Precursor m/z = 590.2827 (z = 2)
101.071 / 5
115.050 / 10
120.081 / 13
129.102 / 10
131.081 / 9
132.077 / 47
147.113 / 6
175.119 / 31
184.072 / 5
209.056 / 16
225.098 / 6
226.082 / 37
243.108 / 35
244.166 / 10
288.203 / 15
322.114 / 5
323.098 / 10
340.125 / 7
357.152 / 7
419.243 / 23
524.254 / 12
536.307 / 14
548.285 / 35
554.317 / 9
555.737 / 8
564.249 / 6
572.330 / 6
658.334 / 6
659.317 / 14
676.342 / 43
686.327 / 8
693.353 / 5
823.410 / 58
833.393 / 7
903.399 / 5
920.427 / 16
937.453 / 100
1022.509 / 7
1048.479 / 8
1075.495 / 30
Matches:
- NQNFQEMLR - 0.99
Calculated mass: 1178.5502 Da; Matched intensity: 67%; Backbone bonds with an ion: 7 of 8; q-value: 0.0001; Protein match: Protein unc-45 homolog B (UNC45B, Q8IWX7); Position in protein: 110-118; Species: Homo sapiens; Residues whose order the peaks leave open: N1-Q2
Explained peaks: 101.07 imm. Q; 120.08 imm. F; 175.12 y1; 225.10 b2-H2O; 226.08 b2-NH3; 243.11 b2; 288.20 y2; 340.13 b3-NH3; 357.15 b3; 419.24 y3; 524.25 y8-H2O^2+; 548.29 y4; 658.33 y5-H2O; 659.32 y5-NH3; 676.34 y5; 823.41 y6; 920.43 y7-NH3; 937.45 y7; 1048.48 y8-NH3

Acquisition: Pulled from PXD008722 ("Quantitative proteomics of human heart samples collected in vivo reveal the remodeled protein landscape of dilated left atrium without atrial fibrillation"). The sample was sourced from Homo sapiens. Recorded for this sample: material: right atrium biopsy; clinical group: mitral valve regurgitation; fraction: 9. The peptides come from proteins digested with trypsin. Note that the data were acquired on Q Exactive with HCD fragmentation.